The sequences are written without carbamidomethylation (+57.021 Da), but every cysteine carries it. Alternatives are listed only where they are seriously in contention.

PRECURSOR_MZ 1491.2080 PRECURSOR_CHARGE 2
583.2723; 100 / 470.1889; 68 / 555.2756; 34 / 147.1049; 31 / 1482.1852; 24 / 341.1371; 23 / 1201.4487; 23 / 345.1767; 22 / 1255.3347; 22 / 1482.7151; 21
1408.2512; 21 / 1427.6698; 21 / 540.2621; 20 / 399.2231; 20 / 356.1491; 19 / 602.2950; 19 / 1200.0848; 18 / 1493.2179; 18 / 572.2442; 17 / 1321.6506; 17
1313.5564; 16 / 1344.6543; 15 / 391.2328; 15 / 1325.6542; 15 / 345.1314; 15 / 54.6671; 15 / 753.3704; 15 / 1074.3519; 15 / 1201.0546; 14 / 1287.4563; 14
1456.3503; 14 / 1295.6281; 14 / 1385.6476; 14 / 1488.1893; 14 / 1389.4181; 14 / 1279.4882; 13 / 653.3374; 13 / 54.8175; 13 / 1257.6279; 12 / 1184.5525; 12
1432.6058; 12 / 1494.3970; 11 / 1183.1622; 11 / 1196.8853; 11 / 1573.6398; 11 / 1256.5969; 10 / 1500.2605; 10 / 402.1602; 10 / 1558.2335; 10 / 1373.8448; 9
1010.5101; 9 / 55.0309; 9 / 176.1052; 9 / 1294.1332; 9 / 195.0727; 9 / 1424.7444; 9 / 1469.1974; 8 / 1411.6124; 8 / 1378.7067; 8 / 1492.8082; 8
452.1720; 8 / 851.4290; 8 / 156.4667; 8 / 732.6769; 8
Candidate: no confident match

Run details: Sample species: Morus alba. Recorded for this sample: material: suspension culture cells; extract: total protein, phenol extraction, tryptic digest. Protein cleavage by trypsin. Which instrument and fragmentation? 6550 iFunnel Q-TOF LC/MS and CID.